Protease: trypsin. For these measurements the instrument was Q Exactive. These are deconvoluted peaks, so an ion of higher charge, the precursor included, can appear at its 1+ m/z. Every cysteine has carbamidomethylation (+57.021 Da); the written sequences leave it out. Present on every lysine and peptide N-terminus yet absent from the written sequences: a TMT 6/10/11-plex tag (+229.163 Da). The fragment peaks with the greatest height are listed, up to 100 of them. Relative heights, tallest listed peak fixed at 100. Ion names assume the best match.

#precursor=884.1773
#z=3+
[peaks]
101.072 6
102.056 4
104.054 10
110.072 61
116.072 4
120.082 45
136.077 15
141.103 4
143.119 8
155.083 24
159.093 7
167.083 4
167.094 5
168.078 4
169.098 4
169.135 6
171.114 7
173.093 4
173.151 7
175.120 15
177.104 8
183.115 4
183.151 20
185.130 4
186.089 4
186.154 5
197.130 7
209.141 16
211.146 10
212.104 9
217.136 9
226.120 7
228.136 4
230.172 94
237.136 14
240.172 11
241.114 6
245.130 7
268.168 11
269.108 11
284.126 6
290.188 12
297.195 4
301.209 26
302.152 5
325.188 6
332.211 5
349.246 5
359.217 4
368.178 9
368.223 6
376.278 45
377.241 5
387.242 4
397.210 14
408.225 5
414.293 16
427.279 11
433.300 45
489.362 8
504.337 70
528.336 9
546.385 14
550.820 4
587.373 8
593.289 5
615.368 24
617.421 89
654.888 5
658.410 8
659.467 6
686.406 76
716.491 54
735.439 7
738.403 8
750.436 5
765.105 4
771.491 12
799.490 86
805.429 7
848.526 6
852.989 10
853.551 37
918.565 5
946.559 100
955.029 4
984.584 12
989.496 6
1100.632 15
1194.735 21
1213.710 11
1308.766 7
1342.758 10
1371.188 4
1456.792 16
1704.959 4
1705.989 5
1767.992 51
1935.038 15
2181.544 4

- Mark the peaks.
  y1+ +K = 376.278, y2+ +G = 433.300, y3+ +A = 504.337, y4+ +I = 617.421, y5+ +V = 716.491, y6+ +H = 853.551, y6++ = 427.279, y7+ +M = 984.584, y9+ +PL = 1194.735, y11+ +GG = 1308.766, y11++ = 654.888, y15+ = 1704.959, y15++ = 852.989, b1+ +A = 301.209, b2+ +I = 414.293, b3+ +N = 528.336, b4+ +S = 615.368, b5+ +A = 686.406, b6+ +I = 799.490, b7+ +F = 946.559, b9+ +PG = 1100.632, b10+ +I = 1213.710, b11+ +Q(deam) = 1342.758, b13+ +GG = 1456.792, b17+ = 1935.038, a4+ = 587.373, a5+ = 658.410, a6+ = 771.491, a7+ = 918.565, internal GI-CO = 143.119, internal PG = 155.083, internal GI = 171.114, internal PL-CO = 183.151, internal AI = 185.130, internal HV-CO = 209.141, internal PL = 211.146, internal GGP = 212.104, internal FP-CO = 217.136, internal IN = 228.136, internal HV = 237.136, internal MH-CO = 241.114, internal FP = 245.130, internal PGI = 268.168, internal MH = 269.108, internal FPG = 302.152, internal GGPL = 325.188, internal MHV = 368.178, internal PGIQ(deam) = 397.210, Imm-M = 104.054, Imm-H = 110.072, Imm-F = 120.082, cleaved tag = 230.172

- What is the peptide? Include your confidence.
  AINSAIFPGIQ(deam)GGPLMHVIAGK
Match probability: 0.99

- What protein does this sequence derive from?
  Serine hydroxymethyltransferase (glyA, Q0K7W0), residues 249 to 270.

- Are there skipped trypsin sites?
  None were missed.

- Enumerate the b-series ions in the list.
  b1, b2, b3, b4, b5, b6, b7, b9, b10, b11, b13 and b17.

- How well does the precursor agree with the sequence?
  From the calculated m/z, 884.1767, an error of +0.7 ppm follows.